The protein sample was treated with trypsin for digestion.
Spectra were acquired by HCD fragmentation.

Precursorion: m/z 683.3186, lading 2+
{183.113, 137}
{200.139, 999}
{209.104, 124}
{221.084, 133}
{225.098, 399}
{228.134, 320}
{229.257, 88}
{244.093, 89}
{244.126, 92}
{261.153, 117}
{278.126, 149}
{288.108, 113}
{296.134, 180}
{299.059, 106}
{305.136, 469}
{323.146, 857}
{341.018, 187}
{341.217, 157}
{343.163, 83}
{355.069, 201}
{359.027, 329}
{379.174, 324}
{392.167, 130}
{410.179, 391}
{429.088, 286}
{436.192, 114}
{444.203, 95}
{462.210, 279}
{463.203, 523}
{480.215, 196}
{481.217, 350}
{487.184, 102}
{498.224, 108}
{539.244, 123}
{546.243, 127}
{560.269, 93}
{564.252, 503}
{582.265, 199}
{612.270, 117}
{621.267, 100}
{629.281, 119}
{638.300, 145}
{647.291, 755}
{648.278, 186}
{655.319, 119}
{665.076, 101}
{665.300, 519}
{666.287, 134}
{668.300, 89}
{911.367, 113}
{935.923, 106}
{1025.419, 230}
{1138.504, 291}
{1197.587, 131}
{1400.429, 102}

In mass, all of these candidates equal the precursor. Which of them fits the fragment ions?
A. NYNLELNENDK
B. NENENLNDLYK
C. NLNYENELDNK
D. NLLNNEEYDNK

It is D, NLLNNEEYDNK.

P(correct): 99%
Assigned peaks:
a(2): 200.14
b(2): 228.13
y(9): 1138.50
y(8): 1025.42
b(3): 341.22
y(4): 539.24
y(2): 261.15
y(7): 911.37
y(2)-NH3: 244.13
y(5): 668.30